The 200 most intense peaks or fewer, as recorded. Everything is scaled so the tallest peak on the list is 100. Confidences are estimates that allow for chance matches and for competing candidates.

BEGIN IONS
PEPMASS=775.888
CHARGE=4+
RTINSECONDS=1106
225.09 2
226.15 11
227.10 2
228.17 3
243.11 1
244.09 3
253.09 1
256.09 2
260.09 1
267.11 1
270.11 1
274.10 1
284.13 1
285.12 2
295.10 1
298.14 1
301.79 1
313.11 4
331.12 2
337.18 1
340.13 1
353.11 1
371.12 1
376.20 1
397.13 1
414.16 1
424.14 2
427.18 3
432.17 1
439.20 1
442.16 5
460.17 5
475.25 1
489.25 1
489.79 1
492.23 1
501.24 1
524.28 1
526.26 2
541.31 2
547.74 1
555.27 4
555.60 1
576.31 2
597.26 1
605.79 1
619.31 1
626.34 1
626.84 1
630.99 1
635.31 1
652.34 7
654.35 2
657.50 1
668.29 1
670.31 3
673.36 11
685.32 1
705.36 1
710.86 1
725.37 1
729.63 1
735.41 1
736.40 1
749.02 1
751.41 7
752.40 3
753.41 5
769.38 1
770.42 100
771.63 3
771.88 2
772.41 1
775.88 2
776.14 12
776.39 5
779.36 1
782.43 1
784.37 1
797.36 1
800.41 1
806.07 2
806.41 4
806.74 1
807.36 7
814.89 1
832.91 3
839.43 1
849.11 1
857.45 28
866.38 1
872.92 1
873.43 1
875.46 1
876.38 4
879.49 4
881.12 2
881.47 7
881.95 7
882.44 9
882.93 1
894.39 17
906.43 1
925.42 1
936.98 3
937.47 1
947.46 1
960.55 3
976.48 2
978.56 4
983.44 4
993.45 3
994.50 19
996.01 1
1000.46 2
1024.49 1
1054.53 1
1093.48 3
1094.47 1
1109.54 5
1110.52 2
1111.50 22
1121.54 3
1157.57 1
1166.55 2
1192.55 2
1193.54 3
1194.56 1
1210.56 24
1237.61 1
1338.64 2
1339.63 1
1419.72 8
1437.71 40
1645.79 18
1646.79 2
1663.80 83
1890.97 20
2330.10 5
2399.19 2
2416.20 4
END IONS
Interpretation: ADGSEPKPSNQVKVPEAEKDHSPPTVNSR - 99%
Molecular formula: C130H210N40O48
Calculated mass: 3099.5221 Da
Matched intensity: 76%
Cleavages seen: 19 of 28
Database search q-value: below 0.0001
Peaks accounted for:
int. PK 226.15
int. EP 227.10
int. VK 228.17
int. NQ 243.11
b3 244.09
int. DH 253.09
int. GSE-H2O 256.09
int. DGS 260.09
int. GSE 274.10
int. PEA 298.14
b4-H2O 313.11
b4 331.12
y6^2 337.18
int. DHS 340.13
y3 376.20
int. PEAE 427.18
a5 432.17
b5-H2O 442.16
b5 460.17
y4 475.25
y9-NH3^2 489.25
b10^2 492.23
int. PKPSN 524.28
int. PSNQV 526.26
b11-NH3^2 547.74
y10^2 555.27
y5 576.31
b12^2 605.79
y11^2 619.31
y17^3 630.99
int. PKPSNQ 652.34
b7-NH3 668.29
y6 673.36
b7 685.32
b14-NH3^2 710.86
y7-H2O 752.40
y7 770.42
precursor-NH3^4 771.63
precursor-NH3^4+i 771.88
precursor^4 775.88
y22^3 806.07
y8-H2O 839.43
y8 857.45
y16-H2O^2 872.92
y24^3 881.12
y16^2 881.95
y17-H2O^2 936.98
y9-H2O 976.48
b10 983.44
y9 994.50
b11-H2O 1093.48
b11-H2O+i 1094.47
y10 1109.54
b11 1111.50
b22-NH3^2 1157.57
b12-H2O 1192.55
b12-NH3 1193.54
b12 1210.56
y11 1237.61
b13 1338.64
b14-H2O 1419.72
b14 1437.71
b16-H2O 1645.79
b16-H2O+i 1646.79
b16 1663.80
y17 1890.97
y22-NH3 2399.19
y22 2416.20

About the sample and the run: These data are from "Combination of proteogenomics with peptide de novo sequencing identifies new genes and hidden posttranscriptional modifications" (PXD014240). The sample comes from Sordaria macrospora. Sample conditions: strain: R19027 (wild type); genotype: wild type; genome: PRJNA391581; material: mycelium; time: 7 days; medium: BMM liquid medium; method: trypsin digestion, pH 8. The proteins underwent trypsin digestion.